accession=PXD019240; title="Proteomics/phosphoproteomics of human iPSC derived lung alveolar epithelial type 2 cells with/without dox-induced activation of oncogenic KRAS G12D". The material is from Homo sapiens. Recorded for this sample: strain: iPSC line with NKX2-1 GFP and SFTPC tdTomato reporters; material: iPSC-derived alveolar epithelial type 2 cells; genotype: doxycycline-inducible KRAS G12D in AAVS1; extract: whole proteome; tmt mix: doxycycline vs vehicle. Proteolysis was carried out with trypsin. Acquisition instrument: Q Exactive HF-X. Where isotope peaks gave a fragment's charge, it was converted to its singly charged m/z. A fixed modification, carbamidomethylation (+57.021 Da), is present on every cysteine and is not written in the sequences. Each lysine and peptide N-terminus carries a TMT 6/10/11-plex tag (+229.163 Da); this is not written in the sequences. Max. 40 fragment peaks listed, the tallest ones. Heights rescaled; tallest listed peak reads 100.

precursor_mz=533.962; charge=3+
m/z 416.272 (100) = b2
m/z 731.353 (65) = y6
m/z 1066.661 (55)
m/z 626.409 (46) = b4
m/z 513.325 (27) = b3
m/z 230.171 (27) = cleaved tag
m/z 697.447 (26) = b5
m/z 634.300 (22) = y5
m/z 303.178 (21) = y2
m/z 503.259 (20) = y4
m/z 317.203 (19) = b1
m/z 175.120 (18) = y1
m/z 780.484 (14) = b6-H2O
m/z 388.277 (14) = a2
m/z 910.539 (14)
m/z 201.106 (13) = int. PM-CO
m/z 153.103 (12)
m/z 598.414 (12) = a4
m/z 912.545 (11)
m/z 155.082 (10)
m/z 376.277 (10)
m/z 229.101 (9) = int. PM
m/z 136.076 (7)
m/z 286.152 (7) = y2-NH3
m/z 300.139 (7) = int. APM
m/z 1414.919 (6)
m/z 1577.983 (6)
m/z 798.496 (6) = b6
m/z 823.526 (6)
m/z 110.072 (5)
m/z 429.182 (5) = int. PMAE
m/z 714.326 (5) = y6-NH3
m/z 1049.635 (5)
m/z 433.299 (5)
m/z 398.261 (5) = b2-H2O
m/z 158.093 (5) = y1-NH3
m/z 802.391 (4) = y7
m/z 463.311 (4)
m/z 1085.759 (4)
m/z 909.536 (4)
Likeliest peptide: SVPLATAPMAEQR
Certainty: confident
Calculated mass: 1598.8653 Da
Protein: Coatomer subunit gamma-1 (COPG1, Q9Y678)
Residues: 578-590
Order not shown by the fragments: A10-E11